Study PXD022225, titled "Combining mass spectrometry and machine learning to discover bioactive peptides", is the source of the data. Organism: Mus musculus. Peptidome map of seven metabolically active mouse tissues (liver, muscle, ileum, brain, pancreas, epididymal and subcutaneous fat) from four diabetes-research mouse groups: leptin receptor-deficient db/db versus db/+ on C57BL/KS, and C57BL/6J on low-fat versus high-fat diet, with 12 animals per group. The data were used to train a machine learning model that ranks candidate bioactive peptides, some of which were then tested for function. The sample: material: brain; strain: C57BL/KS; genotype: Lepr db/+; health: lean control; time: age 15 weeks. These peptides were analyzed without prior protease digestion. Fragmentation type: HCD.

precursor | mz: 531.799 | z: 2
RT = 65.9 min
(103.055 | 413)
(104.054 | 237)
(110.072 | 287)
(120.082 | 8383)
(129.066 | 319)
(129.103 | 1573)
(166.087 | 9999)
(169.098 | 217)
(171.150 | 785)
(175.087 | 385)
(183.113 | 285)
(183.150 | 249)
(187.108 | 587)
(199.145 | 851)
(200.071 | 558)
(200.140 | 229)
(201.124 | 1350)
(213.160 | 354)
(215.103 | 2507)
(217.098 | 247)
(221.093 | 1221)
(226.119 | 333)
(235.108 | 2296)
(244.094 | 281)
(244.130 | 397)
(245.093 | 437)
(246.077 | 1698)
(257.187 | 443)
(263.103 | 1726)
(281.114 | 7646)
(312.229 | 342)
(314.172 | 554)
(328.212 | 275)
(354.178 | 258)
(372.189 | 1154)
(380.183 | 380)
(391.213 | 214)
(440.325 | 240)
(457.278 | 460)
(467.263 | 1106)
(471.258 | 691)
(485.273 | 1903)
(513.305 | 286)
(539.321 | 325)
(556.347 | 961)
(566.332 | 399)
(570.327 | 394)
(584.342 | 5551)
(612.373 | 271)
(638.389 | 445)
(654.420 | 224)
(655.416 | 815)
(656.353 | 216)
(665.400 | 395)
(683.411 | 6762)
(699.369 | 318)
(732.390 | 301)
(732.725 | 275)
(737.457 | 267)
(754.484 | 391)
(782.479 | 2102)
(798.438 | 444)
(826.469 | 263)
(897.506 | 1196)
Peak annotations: {"imm(F)": 120.082, "b2": 129.066, "y1": 166.087, "VV-28 internal": 171.150, "VD-28 internal": 187.108, "VV internal": 199.145, "LV internal": 213.160, "VD internal": 215.103, "b3": 244.094, "DK internal": 244.130, "y2-18": 263.103, "y2": 281.114, "LVV internal": 312.229, "VVD internal": 314.172, "b4-18": 354.178, "b4": 372.189, "y3": 380.183, "KLVV internal": 440.325, "a5": 457.278, "b5-18": 467.263, "b5": 485.273, "a6": 556.347, "b6-18": 566.332, "b6": 584.342, "a7": 655.416, "b7-18": 665.400, "b7": 683.411, "a8": 754.484, "b8": 782.479, "b9": 897.506}
Possible sequences:
1) AGDKLVVVDF, 0.99
Calculated mass: 1061.5757 Da
Matched intensity: 77%
Cleavages seen: 8 of 9
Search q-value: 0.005
From protein: Thioredoxin (Txn, P10639)